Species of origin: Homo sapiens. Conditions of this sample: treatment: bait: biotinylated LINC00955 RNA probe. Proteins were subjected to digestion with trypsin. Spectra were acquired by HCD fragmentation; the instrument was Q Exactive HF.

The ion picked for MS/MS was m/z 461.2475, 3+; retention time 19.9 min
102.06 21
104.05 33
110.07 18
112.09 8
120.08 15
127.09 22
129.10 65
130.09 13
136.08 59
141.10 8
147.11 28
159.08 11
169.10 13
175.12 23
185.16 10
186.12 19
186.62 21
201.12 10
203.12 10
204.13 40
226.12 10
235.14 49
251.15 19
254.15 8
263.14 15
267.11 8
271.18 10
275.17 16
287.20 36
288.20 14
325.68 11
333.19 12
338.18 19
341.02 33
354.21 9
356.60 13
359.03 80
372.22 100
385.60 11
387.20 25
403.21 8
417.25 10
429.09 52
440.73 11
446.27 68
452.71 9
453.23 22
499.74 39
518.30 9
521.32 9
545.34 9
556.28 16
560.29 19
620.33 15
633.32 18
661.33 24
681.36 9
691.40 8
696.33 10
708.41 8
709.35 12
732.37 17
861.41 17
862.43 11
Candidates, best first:
- (+43.01)-VKIHEATGMPAGK (prob. 50%)
- VK(+43.01)IHEATGMPAGK (prob. 35%)
The fragments leave the site open.
Source protein: Splicing factor 3A subunit 1 (SF3A1, Q15459)
Location: 742-754
Organism: Homo sapiens
Neutral mass: 1380.721 Da
Matched peaks (best match):
| m/z | ion |
|---|---|
| 102.06 | immonium E |
| 104.05 | immonium M |
| 110.07 | immonium H |
| 127.09 | b2-H2O++ |
| 129.10 | y1-H2O |
| 130.09 | y1-NH3 |
| 147.11 | y1 |
| 186.12 | y2-H2O |
| 186.62 | y4++ |
| 204.13 | y2 |
| 226.12 | int(PAG) |
| 254.15 | b2-NH3 |
| 271.18 | b2 |
| 275.17 | y3 |
| 325.68 | b5++ |
| 354.21 | y4-H2O |
| 372.22 | y4 |
| 403.21 | b7-NH3++ |
| 499.74 | y10++ |
| 521.32 | b4 |
| 556.28 | y11++ |
| 560.29 | y6 |
| 620.33 | y12++ |
| 661.33 | y7 |
| 732.37 | y8 |
| 861.41 | y9 |